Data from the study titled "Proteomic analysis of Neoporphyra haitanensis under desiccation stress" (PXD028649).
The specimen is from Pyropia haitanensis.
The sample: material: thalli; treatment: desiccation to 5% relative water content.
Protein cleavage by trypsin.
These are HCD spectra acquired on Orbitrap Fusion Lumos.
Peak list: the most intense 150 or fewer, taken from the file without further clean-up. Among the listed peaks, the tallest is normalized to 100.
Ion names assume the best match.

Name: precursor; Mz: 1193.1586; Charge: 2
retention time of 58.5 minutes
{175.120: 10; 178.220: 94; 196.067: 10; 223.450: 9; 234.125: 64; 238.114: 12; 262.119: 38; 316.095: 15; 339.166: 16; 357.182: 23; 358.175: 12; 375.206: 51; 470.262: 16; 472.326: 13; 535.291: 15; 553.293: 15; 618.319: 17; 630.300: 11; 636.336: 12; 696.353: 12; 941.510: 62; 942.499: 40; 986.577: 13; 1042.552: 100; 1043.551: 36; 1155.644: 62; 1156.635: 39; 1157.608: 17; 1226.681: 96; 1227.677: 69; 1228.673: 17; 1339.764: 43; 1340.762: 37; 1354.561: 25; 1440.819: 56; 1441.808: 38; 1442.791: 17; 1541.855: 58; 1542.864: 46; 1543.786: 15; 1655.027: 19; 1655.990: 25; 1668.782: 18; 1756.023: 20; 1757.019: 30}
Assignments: 175.120 y(1); 234.125 a(2); 262.119 b(2); 358.175 b(3)-NH3; 375.206 b(3); 470.262 internal PSATL; 472.326 y(4); 941.510 y(8); 1042.552 y(9); 1043.551 y(9) isotope; 1155.644 y(10); 1226.681 y(11); 1227.677 y(11) isotope; 1228.673 y(11) 2nd isotope; 1339.764 y(12); 1340.762 y(12) isotope; 1440.819 y(13); 1541.855 b(15); 1542.864 b(15) isotope
Peptide call: NFIPSATLTTLAITPENEALLR
Chance of being right: 0.99
Formula: C107H177N27O34 | Precursor mass error: +3.2 ppm | Share of listed intensity explained: 61% | Cleavages seen: 11 of 21 | Protein: Uncharacterized protein (I4F81_000975, A0ACC3BKC3) | Measured neutral mass: 2384.303 Da